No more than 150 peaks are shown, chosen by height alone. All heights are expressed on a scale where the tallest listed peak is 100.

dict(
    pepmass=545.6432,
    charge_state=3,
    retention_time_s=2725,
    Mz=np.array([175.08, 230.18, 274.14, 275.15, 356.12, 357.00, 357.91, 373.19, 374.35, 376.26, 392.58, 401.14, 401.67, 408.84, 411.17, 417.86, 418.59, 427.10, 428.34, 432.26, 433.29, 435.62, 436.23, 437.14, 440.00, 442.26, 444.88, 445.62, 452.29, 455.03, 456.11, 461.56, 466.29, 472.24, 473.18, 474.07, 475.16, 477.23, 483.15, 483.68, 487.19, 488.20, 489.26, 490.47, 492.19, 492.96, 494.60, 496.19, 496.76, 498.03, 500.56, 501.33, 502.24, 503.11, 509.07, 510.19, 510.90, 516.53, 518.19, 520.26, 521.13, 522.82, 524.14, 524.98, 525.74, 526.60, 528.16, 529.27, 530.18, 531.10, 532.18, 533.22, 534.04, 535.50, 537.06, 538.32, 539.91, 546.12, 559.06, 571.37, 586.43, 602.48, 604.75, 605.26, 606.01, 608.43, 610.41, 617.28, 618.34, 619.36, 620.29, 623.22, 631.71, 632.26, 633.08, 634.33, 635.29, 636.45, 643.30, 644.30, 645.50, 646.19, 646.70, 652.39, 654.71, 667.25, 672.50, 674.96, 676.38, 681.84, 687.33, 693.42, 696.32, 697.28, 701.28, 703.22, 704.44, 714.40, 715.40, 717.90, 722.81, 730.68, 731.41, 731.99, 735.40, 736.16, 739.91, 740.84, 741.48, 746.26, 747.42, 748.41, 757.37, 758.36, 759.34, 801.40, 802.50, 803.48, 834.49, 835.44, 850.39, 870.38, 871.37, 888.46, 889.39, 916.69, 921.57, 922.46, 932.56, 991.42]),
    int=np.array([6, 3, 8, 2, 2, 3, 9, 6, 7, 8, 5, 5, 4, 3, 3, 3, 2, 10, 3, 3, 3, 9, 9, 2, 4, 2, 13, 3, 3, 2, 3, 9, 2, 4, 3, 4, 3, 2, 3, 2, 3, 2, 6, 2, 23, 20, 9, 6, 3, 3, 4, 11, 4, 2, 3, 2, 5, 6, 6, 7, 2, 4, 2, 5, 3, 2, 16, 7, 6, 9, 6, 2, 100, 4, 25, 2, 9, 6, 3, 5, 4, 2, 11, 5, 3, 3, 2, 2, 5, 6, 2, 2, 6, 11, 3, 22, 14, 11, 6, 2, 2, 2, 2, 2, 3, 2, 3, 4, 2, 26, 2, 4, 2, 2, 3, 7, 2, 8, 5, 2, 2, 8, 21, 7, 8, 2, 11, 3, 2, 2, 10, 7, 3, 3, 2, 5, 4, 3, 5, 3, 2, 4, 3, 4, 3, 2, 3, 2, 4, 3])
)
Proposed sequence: [TMT6plex]-NELGASSINFVVR [confident, 99%]
PTMs: a TMT 6/10/11-plex tag on the N-terminus; Share of listed intensity explained: 25%; Cleavages seen: 10 of 12; Protein match: Small-conductance mechanosensitive channel (mscS, P0C0S2); Organism: Escherichia coli; Order not shown by the fragments: N1-L3
Ion assignments:
y1: 175.08
y2: 274.14
b5++: 357.91
y3: 373.19
b7++: 444.88
y8++: 461.56
b8-H2O++: 492.19
b8++: 501.33
y4: 520.26
y4 M+1: 521.13
precursor-H2O+++: 539.91
b3: 586.43
b10++: 632.26
y5: 634.33
b4: 643.30
b4 M+1: 644.30
b11++: 681.84
b5: 714.40
y6: 747.42
b6: 801.40
y7: 834.49
y7 M+1: 835.44
b7: 888.46
b7 M+1: 889.39
y8: 921.57
y8 M+1: 922.46

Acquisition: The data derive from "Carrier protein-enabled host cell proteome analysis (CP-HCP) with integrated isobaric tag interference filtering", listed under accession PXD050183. Material from Escherichia coli was analysed. Sample conditions: strain: DH5-alpha; material: cell lysate digest; medium: LB broth. Proteins were digested with trypsin. Peptides were fragmented with CID and the spectra were recorded on Orbitrap Fusion. Fragments were measured at unit resolution, so match them within 0.5 m/z.